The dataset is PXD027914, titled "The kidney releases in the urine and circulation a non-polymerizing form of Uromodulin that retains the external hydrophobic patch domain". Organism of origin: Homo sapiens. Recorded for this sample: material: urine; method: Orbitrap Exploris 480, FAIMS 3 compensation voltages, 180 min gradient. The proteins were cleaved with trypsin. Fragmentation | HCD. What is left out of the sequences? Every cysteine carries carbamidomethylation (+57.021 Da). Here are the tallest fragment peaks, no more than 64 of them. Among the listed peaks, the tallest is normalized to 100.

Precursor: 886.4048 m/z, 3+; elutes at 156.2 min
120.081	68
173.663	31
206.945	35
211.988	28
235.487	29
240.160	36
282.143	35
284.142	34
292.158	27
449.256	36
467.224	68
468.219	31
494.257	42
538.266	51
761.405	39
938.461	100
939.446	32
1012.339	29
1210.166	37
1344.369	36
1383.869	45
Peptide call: [-17.0265]-QGLQGAQMGQPWCFFPPSYPSYK, 60%
Fragment assignments:
ion	m/z
immonium F	120.081
b3	282.143
b5	467.224
y4	494.257
b6	538.266
y8	938.461